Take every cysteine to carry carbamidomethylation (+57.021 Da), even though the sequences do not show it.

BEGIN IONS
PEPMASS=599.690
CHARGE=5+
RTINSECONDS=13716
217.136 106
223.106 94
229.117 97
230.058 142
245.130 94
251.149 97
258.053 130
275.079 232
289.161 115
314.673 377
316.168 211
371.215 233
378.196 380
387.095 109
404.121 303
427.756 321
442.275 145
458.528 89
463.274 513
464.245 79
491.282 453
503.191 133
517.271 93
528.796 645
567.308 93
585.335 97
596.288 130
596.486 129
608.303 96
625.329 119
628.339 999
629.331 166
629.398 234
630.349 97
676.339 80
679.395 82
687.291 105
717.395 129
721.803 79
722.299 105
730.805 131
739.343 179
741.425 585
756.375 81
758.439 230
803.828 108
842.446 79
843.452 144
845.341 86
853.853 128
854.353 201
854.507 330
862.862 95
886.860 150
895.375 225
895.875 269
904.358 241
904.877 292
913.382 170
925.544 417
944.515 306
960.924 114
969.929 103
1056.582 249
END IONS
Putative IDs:
  CNEVKDDDLFHSYTTIMALIHLGSSK - very high, 99%
Modifications: only the fixed ones
Matched intensity: 71%
Bond coverage: 14 of 25
From protein: F-box only protein 22 (FBXO22, Q8NEZ5)
Measured neutral mass: 2993.414 Da
Fragment annotation: internal-IM-CO at 217.136, internal-EV at 229.117, internal-IM at 245.130, internal-IH at 251.149, b2-NH3 at 258.053, b2 at 275.079, y6++ at 314.673, internal-IMA at 316.168, y7++ at 371.215, y4 at 378.196, b3-NH3 at 387.095, b3 at 404.121, y8++ at 427.756, b11+++ at 458.528, y9++ at 463.274, y5 at 491.282, b4 at 503.191, y10++ at 528.796, y11++ at 585.335, precursor-NH3^5 at 596.288, precursor-NH3^5 isotope at 596.486, y6 at 628.339, b11++ at 687.291, b12-H2O++ at 721.803, b12-NH3++ at 722.299, b12++ at 730.805, y7 at 741.425, b13-NH3++ at 803.828, b14-H2O++ at 853.853, b14-NH3++ at 854.353, y8 at 854.507, b14++ at 862.862, b15-NH3++ at 904.877, b15++ at 913.382, y9 at 925.544, b16-H2O++ at 960.924, b16++ at 969.929, y10 at 1056.582

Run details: The material is from Homo sapiens. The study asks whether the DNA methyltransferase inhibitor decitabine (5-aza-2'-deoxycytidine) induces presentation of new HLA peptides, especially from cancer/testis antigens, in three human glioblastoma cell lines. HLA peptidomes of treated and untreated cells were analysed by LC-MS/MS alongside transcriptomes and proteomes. The experiment used HCD for fragmentation.